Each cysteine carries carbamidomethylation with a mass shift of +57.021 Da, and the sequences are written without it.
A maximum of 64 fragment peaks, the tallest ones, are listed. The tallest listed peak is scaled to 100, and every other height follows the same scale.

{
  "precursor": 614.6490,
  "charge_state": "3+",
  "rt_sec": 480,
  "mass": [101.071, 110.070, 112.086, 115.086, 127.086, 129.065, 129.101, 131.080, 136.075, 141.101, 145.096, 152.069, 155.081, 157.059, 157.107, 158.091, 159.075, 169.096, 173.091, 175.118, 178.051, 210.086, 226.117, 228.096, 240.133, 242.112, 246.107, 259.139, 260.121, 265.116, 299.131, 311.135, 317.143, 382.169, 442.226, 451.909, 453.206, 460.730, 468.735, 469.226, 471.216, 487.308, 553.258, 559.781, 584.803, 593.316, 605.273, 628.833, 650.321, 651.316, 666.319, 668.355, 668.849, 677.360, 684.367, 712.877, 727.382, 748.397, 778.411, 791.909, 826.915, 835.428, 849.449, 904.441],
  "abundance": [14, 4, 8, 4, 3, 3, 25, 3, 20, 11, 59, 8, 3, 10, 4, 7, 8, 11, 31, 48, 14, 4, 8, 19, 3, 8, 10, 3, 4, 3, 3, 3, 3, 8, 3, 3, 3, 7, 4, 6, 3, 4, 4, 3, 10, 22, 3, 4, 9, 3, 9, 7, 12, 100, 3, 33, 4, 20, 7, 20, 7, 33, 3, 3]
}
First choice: TASSAAPAPSEKGAEVGRR
Chance of being right: 99%
Precursor mass error: -7.6 ppm
Share of listed intensity explained: 74%
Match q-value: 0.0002
From protein: Transferase (SCO1759, Q9EWW7)
Organism: Streptomyces coelicolor
Fragment annotation:
  175.118 y1
  487.308 y4
  593.316 y11++
  628.833 y12++
  677.360 y13++
  712.877 y14++
  748.397 y15++
  791.909 y16++
  835.428 y17++
  173.091 b2
  260.121 b3
  157.107 y1-H2O
  158.091 y1-NH3
  727.382 y7-NH3
  584.803 y11-NH3++
  668.355 y13-H2O++
  668.849 y13-NH3++
  826.915 y17-NH3++
  155.081 b2-H2O
  242.112 b3-H2O
  471.216 b6-H2O
  145.096 a2
  101.071 GA-CO internal
  129.065 GA internal
  131.080 AS-CO internal
  141.101 AP-CO internal
  159.075 AS internal
  169.096 AP internal
  228.096 ASS-H2O internal
  240.133 AAP internal
  246.107 ASS internal
  317.143 ASSA internal
  442.226 PSEK internal
  112.086 imm R-NH3

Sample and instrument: The material is from Streptomyces coelicolor A3(2). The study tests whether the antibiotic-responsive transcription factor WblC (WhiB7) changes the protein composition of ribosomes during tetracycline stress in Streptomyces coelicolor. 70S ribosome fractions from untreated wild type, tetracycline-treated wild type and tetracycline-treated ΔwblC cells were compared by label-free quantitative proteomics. Sample conditions: strain: A3(2); material: 70S ribosome fraction; genotype: wild type; treatment: untreated. The proteins had been digested by trypsin. Spectra from Q Exactive, fragmentation method HCD.